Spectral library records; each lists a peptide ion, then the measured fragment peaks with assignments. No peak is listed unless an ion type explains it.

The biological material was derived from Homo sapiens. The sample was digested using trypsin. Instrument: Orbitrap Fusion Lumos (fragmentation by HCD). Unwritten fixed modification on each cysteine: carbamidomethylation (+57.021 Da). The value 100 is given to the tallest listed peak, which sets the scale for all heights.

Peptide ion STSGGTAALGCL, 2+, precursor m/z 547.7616
132.10 48 y1
133.04 43 imm(C(cam))
143.08 16 int. AA
161.09 21 a2
171.08 18 b2-H2O
171.11 5 int. LG
185.13 4 int. AL
189.09 28 b2
190.06 18 int. GC-CO
202.08 5 int. SGG
218.06 90 int. GC
258.11 18 b3-H2O
274.12 21 y2-H2O
287.14 5 int. GGTA
292.13 100 y2
303.13 5 int. TSGG
315.13 6 b4-H2O
331.14 35 y3-H2O
349.15 94 y3
372.15 7 b5-H2O
462.24 62 y4
491.21 7 b6
533.27 34 y5
538.76 15 prec-H2O 2+
544.23 33 b7-H2O
562.25 20 b7
604.31 24 y6
615.27 52 b8-H2O
633.28 36 b8
718.37 5 a9
728.36 38 b9-H2O
746.37 46 b9
762.38 6 y8
785.38 18 b10-H2O
803.39 16 b10
819.40 7 y9
906.43 15 y10
945.40 19 b11-H2O
963.42 35 b11
Confidence: 0.99